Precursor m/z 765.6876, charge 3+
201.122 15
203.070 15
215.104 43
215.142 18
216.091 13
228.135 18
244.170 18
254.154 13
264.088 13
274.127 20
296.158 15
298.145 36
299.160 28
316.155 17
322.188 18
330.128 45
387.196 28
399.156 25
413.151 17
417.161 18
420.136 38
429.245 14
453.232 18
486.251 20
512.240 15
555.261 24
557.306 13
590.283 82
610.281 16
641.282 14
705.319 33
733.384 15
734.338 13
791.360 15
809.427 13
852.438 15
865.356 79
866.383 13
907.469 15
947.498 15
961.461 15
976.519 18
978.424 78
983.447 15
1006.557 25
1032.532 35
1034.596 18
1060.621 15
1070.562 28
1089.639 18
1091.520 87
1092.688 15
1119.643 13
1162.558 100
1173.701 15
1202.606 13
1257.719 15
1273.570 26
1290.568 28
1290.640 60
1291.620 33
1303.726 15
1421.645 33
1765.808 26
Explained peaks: 322.188 = y2 +FR; 453.232 = y3 +M; 590.283 = y4 +H; 705.319 = y5 +D; 865.356 = y6 +C(+57.02); 978.424 = y7 +L; 1091.520 = y8 +L; 1162.558 = y9 +A; 1421.645 = y11 +MQ; 1765.808 = y14 +ALC(+57.02); 983.447 = y16++ +SL; 215.104 = b2 +DV; 330.128 = b3 +D; 417.161 = b4 +S; 1273.570 = y10-NH3; 399.156 = b4-H2O; 512.240 = b5-H2O; 201.122 = SL internal; 420.136 = C(+57.02)MQ internal
Putative peptide: DVDSLALC(+57.02)MQALLC(+57.02)DHMFR
P(correct): 99%
Elemental formula: C96H155N27O30S4
Mass error: +4.1 ppm
Explained intensity: 48%
Residues whose order the peaks leave open: D1-V2, A6-C8, M9-Q10, F18-R19

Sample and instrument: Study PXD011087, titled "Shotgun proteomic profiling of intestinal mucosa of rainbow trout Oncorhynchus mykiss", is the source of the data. Origin (species): Oncorhynchus mykiss. Experimental condition: material: posterior intestinal mucosa; treatment: Yersinia ruckeri biotype 1 (CSF007-82) bath exposure; time: 3 days post exposure; extract: FASP tryptic digest. The digestion used trypsin. Instrument for these spectra: TripleTOF 5600.